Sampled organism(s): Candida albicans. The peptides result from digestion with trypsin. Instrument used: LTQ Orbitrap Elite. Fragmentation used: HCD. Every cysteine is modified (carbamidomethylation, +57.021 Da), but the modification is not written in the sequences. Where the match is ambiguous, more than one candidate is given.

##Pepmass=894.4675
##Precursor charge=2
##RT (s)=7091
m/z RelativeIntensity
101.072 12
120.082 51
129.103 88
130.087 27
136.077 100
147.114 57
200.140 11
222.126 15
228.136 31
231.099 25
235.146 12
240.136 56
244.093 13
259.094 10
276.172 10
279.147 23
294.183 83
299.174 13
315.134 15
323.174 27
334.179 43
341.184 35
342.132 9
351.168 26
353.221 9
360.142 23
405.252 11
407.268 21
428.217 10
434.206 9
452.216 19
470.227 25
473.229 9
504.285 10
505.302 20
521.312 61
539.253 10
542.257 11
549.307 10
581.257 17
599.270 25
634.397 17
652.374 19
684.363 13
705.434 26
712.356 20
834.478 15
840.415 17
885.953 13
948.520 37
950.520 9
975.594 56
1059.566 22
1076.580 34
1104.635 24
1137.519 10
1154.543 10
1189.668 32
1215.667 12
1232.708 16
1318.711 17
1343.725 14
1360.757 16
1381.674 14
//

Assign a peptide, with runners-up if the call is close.
(pyro)-QKTEELQNEAINLFK
Estimated probability: 99%

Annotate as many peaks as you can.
[(129.103, "y_1-H2O"), (294.183, "y_2"), (521.312, "y_4"), (147.114, "y_1"), (240.136, "b_2"), (120.082, "imm(F)"), (948.520, "y_8"), (341.184, "b_3"), (1076.580, "y_9"), (1189.668, "y_10"), (228.136, "IN internal"), (130.087, "y_1-NH3"), (323.174, "b_3-H2O"), (705.434, "y_6"), (599.270, "b_5"), (470.227, "b_4"), (231.099, "TE internal"), (360.142, "TEE internal"), (407.268, "y_3"), (712.356, "b_6"), (452.216, "b_4-H2O"), (1318.711, "y_11"), (634.397, "y_5"), (581.257, "b_5-H2O"), (840.415, "b_7"), (222.126, "b_2-H2O"), (834.478, "y_7"), (315.134, "NEA internal"), (1381.674, "b_12"), (244.093, "NE internal"), (684.363, "a_6"), (885.953, "precursor-NH3 2+"), (299.174, "AIN internal"), (101.072, "imm(Q)"), (542.257, "b_9 2+"), (200.140, "IN-CO internal"), (1154.543, "b_10"), (259.094, "EE internal"), (1137.519, "b_10-NH3"), (504.285, "y_4-NH3"), (276.172, "y_2-H2O"), (428.217, "NEAI internal"), (342.132, "TEE-H2O internal"), (473.229, "TEEL internal")]